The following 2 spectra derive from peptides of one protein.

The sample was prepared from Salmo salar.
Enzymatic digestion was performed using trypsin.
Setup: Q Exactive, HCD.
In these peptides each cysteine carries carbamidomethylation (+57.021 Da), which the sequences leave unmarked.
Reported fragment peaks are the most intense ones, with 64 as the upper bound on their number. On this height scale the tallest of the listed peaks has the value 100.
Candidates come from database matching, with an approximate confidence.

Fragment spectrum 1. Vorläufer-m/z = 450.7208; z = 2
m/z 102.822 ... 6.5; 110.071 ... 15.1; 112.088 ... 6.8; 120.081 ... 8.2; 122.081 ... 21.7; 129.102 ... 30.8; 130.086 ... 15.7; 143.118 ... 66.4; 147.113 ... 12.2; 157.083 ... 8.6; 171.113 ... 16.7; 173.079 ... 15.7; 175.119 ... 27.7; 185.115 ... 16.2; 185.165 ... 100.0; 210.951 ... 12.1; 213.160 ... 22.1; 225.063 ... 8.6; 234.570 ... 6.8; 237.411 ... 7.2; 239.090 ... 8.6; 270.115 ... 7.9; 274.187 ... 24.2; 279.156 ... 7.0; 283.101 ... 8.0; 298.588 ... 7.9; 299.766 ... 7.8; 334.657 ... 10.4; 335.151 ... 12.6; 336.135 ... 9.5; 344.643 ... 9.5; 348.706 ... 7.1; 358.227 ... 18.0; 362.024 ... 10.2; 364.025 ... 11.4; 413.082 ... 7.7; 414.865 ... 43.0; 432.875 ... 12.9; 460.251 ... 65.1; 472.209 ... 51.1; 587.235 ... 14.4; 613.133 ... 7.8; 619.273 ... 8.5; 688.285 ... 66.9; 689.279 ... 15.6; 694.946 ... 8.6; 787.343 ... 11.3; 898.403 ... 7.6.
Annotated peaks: y1 +R = 175.119, y2 +C = 335.151, y3 +H = 472.209, y4 +N[Deamidated] = 587.235, y5 +T = 688.285, y5(2+) = 344.643, y6 +V = 787.343, b2 +LV = 213.160, y5-NH3(2+) = 336.135, a2 = 185.165, H immonium = 110.071, R-NH3 immonium = 112.088
Leading candidate: LVTN[Deamidated]HCR (very strong, 99%)

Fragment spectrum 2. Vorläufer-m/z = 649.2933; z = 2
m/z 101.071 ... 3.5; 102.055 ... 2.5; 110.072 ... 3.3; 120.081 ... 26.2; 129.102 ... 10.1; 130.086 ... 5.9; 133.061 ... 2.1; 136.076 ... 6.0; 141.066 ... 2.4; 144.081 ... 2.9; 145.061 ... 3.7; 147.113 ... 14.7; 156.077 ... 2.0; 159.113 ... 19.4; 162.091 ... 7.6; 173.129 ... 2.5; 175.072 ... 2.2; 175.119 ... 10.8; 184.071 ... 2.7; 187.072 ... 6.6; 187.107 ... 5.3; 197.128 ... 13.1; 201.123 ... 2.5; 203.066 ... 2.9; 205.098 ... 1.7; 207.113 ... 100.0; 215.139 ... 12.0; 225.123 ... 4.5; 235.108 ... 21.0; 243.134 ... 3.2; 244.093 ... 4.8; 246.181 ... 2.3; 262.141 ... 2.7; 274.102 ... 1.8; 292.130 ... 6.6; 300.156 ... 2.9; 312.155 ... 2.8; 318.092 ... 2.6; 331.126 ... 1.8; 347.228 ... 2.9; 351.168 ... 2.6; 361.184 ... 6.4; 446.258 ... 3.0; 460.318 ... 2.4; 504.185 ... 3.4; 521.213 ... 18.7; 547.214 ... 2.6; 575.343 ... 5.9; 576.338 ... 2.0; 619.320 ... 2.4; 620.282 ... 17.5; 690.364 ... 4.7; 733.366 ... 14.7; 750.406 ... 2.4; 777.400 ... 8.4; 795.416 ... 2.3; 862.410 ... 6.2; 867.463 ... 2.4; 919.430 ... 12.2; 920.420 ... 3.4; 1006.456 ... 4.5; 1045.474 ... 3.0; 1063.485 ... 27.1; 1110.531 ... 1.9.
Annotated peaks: y1 +R = 175.119, y3 +GE = 361.184, y4 +C = 521.213, y5 +V = 620.282, y6 +L = 733.366, y7 +E = 862.410, y8 +G = 919.430, y9 +S = 1006.456, y10 +G = 1063.485, b2 +SF = 235.108, b3 +G = 292.130, y4-NH3 = 504.185, y10-H2O = 1045.474, b6-H2O = 547.214, a2 = 207.113, internal GS = 145.061, internal GE = 187.072, internal FG = 205.098, internal EL-CO = 215.139, internal EL-H2O = 225.123, internal EL = 243.134, internal SGE = 274.102, internal GEL = 300.156, internal GSGE = 331.126, E immonium = 102.055, F immonium = 120.081
Leading candidate: SFGSGELVCGER (very strong, 99%)

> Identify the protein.
Prothrombin (LOC106561958, A0A1S3KUC3).

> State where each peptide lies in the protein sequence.
LVTNHCR (259-265), SFGSGELVCGER (325-336).

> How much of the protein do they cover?
Sequence coverage: 19/622 residues, 3%.